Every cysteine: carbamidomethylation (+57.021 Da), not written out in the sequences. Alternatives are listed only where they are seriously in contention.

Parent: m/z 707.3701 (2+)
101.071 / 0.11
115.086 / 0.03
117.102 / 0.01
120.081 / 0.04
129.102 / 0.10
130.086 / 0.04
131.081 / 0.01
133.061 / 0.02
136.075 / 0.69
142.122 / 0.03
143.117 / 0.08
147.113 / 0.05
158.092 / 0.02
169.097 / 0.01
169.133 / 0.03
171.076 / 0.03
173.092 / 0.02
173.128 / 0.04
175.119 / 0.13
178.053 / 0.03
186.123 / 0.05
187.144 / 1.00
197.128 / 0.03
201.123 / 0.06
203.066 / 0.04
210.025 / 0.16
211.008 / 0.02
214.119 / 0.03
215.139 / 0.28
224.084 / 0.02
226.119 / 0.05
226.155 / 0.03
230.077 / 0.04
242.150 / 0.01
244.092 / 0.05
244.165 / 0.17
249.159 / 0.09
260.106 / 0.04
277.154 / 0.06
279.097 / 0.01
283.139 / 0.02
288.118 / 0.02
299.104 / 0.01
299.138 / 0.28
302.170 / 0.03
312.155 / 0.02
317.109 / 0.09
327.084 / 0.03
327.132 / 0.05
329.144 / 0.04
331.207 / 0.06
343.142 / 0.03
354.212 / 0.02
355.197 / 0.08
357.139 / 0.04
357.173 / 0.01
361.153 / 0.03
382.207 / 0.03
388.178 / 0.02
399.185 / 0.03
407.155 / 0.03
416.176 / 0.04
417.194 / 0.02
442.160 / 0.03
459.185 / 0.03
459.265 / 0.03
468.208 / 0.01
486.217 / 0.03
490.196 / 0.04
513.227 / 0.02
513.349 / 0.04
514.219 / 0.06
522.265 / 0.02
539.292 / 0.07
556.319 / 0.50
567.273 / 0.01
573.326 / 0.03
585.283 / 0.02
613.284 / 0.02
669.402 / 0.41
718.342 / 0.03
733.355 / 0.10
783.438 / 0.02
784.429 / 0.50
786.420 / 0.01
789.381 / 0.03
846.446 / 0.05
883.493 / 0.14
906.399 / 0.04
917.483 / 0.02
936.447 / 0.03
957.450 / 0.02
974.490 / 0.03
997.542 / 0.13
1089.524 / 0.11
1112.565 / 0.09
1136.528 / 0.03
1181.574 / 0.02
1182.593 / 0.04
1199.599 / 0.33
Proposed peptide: TLSDNVN[Deamidated]LPQGVR
How sure: 99%
PTMs: deamidation on N7
Elemental formula: C59H100N18O22
Backbone bonds with an ion: 10 of 12
Residues the ladder does not order: T1-L2, G11-V12
Assigned peaks: 175.12 -> y1 +R, 331.21 -> y3 +GV, 459.27 -> y4 +Q, 556.32 -> y5 +P, 669.40 -> y6 +L, 784.43 -> y7 +N[Deamidated], 883.49 -> y8 +V, 997.54 -> y9 +N, 1112.57 -> y10 +D, 1199.60 -> y11 +S, 215.14 -> b2 +TL, 302.17 -> b3 +S, 417.19 -> b4 +D, 158.09 -> y1-NH3, 539.29 -> y5-NH3, 197.13 -> b2-H2O, 399.19 -> b4-H2O, 513.23 -> b5-H2O, 613.28 -> b6-NH3, 187.14 -> a2, 173.13 -> internal LS-CO, 186.12 -> internal NV-CO, 201.12 -> internal LS, 203.07 -> internal SD, 214.12 -> internal NV, 226.12 -> internal PQ, 230.08 -> internal DN, 283.14 -> internal PQG, 317.11 -> internal SDN, 329.14 -> internal DNV, 382.21 -> internal PQGV, 416.18 -> internal SDNV, 101.07 -> imm(Q)

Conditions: The sample under study is from Homo sapiens. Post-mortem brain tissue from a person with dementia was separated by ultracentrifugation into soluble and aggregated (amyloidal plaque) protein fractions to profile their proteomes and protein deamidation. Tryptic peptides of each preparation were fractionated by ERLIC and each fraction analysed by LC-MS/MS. Experimental condition: run type: fraction series; material: post-mortem brain tissue; clinical group: dementia; fraction: ERLIC fraction 06. The protein sample was treated with trypsin for digestion. The fragments were produced by HCD.